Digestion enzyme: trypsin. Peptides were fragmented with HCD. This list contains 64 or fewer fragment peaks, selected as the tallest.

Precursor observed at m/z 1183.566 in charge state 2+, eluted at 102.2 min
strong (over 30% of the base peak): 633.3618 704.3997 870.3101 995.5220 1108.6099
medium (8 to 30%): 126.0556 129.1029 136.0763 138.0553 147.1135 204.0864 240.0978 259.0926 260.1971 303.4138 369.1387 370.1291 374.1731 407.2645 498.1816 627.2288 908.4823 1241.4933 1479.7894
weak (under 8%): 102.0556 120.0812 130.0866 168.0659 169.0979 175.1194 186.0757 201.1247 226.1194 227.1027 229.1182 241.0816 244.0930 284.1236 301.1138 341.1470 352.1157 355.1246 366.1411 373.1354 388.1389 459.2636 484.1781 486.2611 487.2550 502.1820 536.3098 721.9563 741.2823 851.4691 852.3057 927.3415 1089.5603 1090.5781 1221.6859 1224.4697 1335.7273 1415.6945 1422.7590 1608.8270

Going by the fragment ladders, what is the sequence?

Precursor m/z = 1183.566, charge = 2+, neutral mass = 2365.117 Da.

Starting from water plus a proton (19.018), the y series reads from the C-terminus:
y1 147.1135: +128.0957 = K
y2 260.1971: +113.0836 = L/I
y3 407.2645: +147.0674 = F
y4 536.3098: +129.0453 = E
y5 633.3618: +97.0520 = P
y6 704.3997: +71.0379 = A
y7 851.4691: +147.0694 = F
y8 908.4823: +57.0132 = G
y9 995.5220: +87.0397 = S
y10 1108.6099: +113.0879 = L/I
y11 1221.6859: +113.0760 = L/I
y12 1335.7273: +114.0414 = N
y13 1422.7590: +87.0317 = S
y14 1479.7894: +57.0304 = G
y15 1608.8270: +129.0376 = E
MH+ minus the last y ion: 757.30 = unidentified residues

Sequence with mass gaps: {757.30}EGSNLLSGFAPEFLK. Leu and Ile weigh the same, so both are written L.

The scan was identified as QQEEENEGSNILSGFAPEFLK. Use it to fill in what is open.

Gap 757.30 -> QQEEEN (757.288)
Whole peptide: calculated 2365.107 Da, measured 2365.117.

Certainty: confident
Ion assignments: [(102.0556, "immonium E"), (120.0812, "immonium F"), (129.1029, "y(1)-H2O"), (130.0866, "y(1)-NH3"), (147.1135, "y(1)"), (169.0979, "internal AP"), (201.1247, "internal LS"), (227.1027, "internal PE"), (240.0978, "b(2)-NH3"), (241.0816, "internal EE-H2O"), (244.0930, "internal EN"), (259.0926, "internal EE"), (260.1971, "y(2)"), (301.1138, "internal NEG"), (355.1246, "internal EEN-H2O"), (369.1387, "b(3)-NH3"), (373.1354, "internal EEN"), (374.1731, "internal PEF"), (388.1389, "internal EEE"), (407.2645, "y(3)"), (487.2550, "internal PEFL"), (498.1816, "b(4)-NH3"), (502.1820, "internal EEEN"), (536.3098, "y(4)"), (627.2288, "b(5)-NH3"), (633.3618, "y(5)"), (704.3997, "y(6)"), (851.4691, "y(7)"), (870.3101, "b(7)-NH3"), (908.4823, "y(8)"), (927.3415, "b(8)-NH3"), (995.5220, "y(9)"), (1108.6099, "y(10)"), (1221.6859, "y(11)"), (1241.4933, "b(11)-NH3"), (1335.7273, "y(12)"), (1422.7590, "y(13)"), (1479.7894, "y(14)"), (1608.8270, "y(15)")]